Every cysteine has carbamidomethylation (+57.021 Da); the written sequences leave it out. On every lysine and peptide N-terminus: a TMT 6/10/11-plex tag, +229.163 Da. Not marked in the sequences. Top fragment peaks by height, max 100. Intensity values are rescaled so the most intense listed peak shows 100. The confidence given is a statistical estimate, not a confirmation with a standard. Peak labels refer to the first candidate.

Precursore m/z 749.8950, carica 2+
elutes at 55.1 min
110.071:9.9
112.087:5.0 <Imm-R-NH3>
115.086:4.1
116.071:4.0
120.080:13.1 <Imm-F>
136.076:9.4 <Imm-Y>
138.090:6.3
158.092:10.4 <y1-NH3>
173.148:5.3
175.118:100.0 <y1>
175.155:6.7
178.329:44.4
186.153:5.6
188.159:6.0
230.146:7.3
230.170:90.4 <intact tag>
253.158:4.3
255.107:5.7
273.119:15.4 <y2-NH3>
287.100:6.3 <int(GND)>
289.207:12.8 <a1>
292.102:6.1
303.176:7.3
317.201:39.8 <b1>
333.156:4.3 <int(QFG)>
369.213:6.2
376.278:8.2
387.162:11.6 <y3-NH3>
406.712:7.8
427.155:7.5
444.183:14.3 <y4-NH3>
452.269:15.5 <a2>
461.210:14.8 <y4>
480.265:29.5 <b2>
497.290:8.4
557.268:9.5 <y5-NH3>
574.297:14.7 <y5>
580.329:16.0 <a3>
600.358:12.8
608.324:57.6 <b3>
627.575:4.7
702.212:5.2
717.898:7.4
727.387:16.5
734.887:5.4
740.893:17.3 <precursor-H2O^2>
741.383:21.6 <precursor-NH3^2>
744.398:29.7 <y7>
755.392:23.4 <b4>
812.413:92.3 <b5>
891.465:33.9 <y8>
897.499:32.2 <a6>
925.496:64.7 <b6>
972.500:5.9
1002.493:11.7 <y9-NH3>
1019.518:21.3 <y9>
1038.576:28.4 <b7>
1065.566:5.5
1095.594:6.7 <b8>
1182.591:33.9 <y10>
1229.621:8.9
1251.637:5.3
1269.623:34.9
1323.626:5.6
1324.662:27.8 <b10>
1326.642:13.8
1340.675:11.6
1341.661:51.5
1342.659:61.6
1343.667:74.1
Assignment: SYQFGIIGNDR (0.99)
Elemental formula: C64[13C]4H104N17[15N]O20 | Calculated mass: 1497.7779 Da | From protein: 182 kDa tankyrase-1-binding protein (TNKS1BP1, Q9C0C2) | Residues: 1121-1131 | Protein's organism: Homo sapiens | Observed mass: 1497.775 Da

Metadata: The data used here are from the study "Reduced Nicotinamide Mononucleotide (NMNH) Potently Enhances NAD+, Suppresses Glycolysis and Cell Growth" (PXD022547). Sample: Homo sapiens. Recorded for this sample: material: cultured cells. Digestion protease: trypsin. The instrument was Orbitrap Fusion Lumos, and the fragmentation method was HCD.